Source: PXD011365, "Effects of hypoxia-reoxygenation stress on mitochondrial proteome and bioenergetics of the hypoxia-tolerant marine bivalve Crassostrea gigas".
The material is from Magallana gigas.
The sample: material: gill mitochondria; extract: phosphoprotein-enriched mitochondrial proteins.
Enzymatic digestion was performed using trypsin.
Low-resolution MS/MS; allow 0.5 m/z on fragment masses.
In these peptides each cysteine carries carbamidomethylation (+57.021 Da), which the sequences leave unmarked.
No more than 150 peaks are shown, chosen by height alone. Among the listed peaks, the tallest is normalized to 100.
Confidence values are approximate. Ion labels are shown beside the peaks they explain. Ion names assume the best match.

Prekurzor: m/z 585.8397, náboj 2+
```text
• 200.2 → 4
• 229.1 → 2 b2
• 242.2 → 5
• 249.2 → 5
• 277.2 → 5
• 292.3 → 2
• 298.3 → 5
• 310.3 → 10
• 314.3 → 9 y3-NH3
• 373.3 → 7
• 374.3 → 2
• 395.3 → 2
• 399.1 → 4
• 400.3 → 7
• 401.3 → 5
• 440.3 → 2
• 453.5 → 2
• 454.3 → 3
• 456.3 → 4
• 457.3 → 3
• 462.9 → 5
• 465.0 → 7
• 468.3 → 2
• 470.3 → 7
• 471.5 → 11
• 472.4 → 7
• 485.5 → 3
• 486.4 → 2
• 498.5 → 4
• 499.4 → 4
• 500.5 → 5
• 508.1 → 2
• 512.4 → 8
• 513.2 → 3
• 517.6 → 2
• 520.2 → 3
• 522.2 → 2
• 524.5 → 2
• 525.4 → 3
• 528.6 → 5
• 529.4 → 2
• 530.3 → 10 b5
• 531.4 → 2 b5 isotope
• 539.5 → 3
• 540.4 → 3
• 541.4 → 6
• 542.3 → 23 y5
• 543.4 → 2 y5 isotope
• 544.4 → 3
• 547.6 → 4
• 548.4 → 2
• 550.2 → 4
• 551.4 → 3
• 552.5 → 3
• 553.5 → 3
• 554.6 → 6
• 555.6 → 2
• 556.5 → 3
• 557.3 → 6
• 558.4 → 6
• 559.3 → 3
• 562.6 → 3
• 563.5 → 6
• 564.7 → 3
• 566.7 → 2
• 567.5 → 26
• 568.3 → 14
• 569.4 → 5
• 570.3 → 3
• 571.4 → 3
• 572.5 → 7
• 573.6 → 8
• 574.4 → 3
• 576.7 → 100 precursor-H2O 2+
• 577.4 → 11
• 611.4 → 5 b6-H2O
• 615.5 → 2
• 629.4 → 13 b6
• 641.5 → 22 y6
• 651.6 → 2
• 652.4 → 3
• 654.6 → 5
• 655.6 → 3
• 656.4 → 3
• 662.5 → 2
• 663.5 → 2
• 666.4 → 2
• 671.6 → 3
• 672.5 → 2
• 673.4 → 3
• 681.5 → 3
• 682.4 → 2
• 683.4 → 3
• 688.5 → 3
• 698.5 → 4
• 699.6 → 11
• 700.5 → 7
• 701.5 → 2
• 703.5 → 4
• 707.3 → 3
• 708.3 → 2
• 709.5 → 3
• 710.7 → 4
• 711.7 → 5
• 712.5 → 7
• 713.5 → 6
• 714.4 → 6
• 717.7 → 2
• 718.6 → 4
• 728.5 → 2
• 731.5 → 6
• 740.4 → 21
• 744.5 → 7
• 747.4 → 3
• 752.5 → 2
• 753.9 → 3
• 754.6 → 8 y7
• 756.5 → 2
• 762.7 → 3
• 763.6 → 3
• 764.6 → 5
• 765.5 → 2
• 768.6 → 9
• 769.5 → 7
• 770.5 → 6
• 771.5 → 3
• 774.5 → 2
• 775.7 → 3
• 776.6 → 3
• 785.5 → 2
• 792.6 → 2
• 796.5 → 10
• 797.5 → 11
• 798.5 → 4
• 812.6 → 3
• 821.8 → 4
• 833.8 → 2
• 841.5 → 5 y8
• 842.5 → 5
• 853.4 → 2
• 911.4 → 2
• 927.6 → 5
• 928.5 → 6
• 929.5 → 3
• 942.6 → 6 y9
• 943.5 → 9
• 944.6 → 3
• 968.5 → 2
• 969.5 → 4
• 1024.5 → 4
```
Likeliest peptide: LDTSLVPNAIK
Confidence: high
Precursor error: -0.6 ppm | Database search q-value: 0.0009 | Stretches of unproven order: L1-D2, P7-K11